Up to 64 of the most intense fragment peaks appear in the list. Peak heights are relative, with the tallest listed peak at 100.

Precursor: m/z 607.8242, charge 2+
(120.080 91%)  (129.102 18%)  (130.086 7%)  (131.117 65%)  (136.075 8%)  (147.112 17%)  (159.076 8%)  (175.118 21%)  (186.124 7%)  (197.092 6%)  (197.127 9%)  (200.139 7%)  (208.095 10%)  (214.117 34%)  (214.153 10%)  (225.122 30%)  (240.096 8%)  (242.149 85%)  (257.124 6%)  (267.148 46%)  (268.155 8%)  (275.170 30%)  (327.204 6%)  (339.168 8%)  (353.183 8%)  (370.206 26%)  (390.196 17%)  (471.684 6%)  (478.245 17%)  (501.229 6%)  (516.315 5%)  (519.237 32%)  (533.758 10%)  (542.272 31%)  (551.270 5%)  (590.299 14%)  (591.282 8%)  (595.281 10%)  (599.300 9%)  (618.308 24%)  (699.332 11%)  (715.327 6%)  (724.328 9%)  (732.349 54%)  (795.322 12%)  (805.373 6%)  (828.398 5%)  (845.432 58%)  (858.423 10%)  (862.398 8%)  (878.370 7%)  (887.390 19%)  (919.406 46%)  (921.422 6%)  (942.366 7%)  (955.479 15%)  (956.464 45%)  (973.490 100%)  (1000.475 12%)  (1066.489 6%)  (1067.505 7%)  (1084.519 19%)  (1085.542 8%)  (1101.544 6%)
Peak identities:
y1-H2O	129.102
y1-NH3	130.086
y1	147.112
int. NV-CO	186.124
y2-H2O	200.139
int. NV	214.117
a2	214.153
b2-NH3	225.122
b2	242.149
int. QQ	257.124
y3	275.170
b3-NH3	353.183
b3	370.206
y4	390.196
y9-H2O 2+	478.245
y5-H2O	501.229
y5	519.237
y10-H2O 2+	542.272
parent-NH3 2+	599.300
y6	618.308
y7-NH3	715.327
y7	732.349
y8-NH3	828.398
y8	845.432
y9-H2O	955.479
y9-NH3	956.464
y9	973.490
y10-NH3	1084.519
y10	1101.544
Peptide candidates: {"LQQLNVEDGAK": "99%"}
Mods: none
Monoisotopic mass: 1213.6303 Da
Explained intensity: 58%
Stretches of unproven order: G9-A10

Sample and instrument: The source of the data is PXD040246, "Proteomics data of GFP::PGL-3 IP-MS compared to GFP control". The specimen is from Caenorhabditis elegans. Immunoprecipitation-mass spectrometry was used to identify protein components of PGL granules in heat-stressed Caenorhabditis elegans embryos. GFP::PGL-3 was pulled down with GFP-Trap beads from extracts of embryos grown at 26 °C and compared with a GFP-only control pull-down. Recorded for this sample: material: embryos; treatment: heat stress (26 °C); extract: GFP-Trap immunoprecipitation. The protease here was trypsin. Recorded with HCD fragmentation (instrument: Orbitrap Exploris 480).